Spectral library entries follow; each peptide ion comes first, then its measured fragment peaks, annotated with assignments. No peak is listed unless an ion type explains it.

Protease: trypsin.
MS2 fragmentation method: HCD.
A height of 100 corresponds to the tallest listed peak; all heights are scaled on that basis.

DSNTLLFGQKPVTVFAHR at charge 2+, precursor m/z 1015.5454
157.108: 8 = y1-H2O, 158.092: 23 = y1-NH3, 169.134: 11 = int(PV-CO), 175.071: 9 = a2, 175.119: 78 = y1, 184.072: 10 = int(SN-H2O), 185.055: 9 = b2-H2O, 186.088: 9 = int(GQ)
187.144: 12 = int(TL-CO), 188.103: 9 = int(NT-CO), 197.128: 18 = int(PV), 198.088: 37 = int(NT-H2O), 202.082: 8 = int(SN), 203.067: 22 = b2, 205.096: 13 = int(FG), 209.104: 10 = int(AH)
215.138: 10 = int(TL), 216.097: 26 = int(NT), 233.165: 18 = int(LF-CO), 261.160: 13 = int(LF), 285.119: 13 = int(SNT-H2O), 295.150: 15 = y2-NH3, 298.177: 14 = int(PVT), 299.100: 17 = b3-H2O
303.128: 12 = int(SNT), 312.179: 18 = y2, 317.109: 12 = b3, 329.182: 12 = int(NTL), 333.157: 15 = int(FGQ), 366.189: 9 = y3-NH3, 383.215: 11 = y3, 390.163: 13 = a4
397.247: 9 = int(PVTV), 400.147: 94 = b4-H2O, 418.157: 79 = b4, 513.230: 36 = b5-H2O, 530.289: 18 = y4, 531.243: 20 = b5, 730.399: 13 = y6, 829.480: 9 = y7
909.501: 10 = y8-NH3, 926.521: 100 = y8, 1054.612: 29 = y9, 1182.676: 16 = y10, 1239.691: 62 = y11, 1369.748: 9 = y12-NH3, 1386.753: 42 = y12, 1387.762: 45 = y12+i
1499.863: 38 = y13
Conf.: near certain

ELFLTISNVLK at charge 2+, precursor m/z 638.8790
102.055: 11 = a1, 120.081: 100 = F immonium, 129.102: 25 = y1-H2O, 130.086: 7 = y1-NH3, 147.112: 12 = y1, 215.138: 49 = a2, 225.122: 5 = b2-H2O, 242.186: 2 = y2-H2O
243.133: 21 = b2, 260.196: 7 = y2, 301.150: 9 = int(SNV), 315.167: 3 = int(ISN), 359.264: 2 = y3, 362.206: 3 = a3, 372.190: 3 = b3-H2O, 414.231: 3 = int(ISNV)
416.212: 2 = int(TISN), 473.307: 2 = y4, 560.341: 7 = y5, 673.419: 4 = y6, 774.470: 8 = y7, 887.553: 2 = y8
Conf.: near certain

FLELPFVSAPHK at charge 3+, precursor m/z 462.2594
102.055: 3 = E immonium, 110.071: 19 = H immonium, 120.081: 100 = F immonium, 129.102: 9 = y1-H2O, 130.087: 3 = y1-NH3, 147.113: 4 = y1, 233.165: 16 = a2, 261.159: 8 = b2
266.160: 4 = y2-H2O, 267.147: 2 = y2-NH3, 284.171: 8 = y2, 358.211: 2 = int(LPF), 363.214: 2 = y3-H2O, 381.224: 18 = y3, 390.202: 7 = b3, 452.259: 3 = y4
487.256: 2 = int(ELPF), 503.283: 2 = b4, 539.299: 6 = y5, 638.362: 5 = y6, 785.426: 3 = y7, 882.477: 2 = y8
Conf.: near certain

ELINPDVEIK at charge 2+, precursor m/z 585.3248
84.045: 13 = E-H2O immonium, 84.081: 18 = K-NH3 immonium, 86.097: 100 = L/I immonium, 87.056: 4 = N immonium, 102.055: 7 = a1, 129.102: 15 = y1-H2O, 130.087: 8 = y1-NH3, 147.113: 16 = y1
187.108: 2 = int(DV-CO), 199.180: 5 = int(LI-CO), 200.140: 4 = int(IN-CO), 201.123: 2 = int(VE-CO), 211.107: 3 = int(VE-H2O), 212.103: 9 = int(NP), 213.087: 10 = int(PD), 215.104: 2 = int(DV)
215.139: 37 = a2, 225.123: 6 = b2-H2O, 227.175: 4 = int(LI), 228.134: 9 = int(IN), 229.118: 4 = int(VE), 243.133: 17 = b2, 260.196: 7 = y2, 312.156: 8 = int(PDV)
327.130: 2 = int(NPD), 338.209: 2 = b3-H2O, 342.202: 2 = int(VEI), 344.144: 2 = int(DVE), 350.696: 2 = y6²⁺, 371.228: 3 = y3-H2O, 389.239: 4 = y3, 426.198: 1 = int(NPDV)
441.197: 14 = int(PDVE), 488.307: 5 = y4, 554.282: 3 = int(PDVEI), 603.332: 2 = y5, 700.387: 11 = y6, 814.429: 3 = y7
Conf.: near certain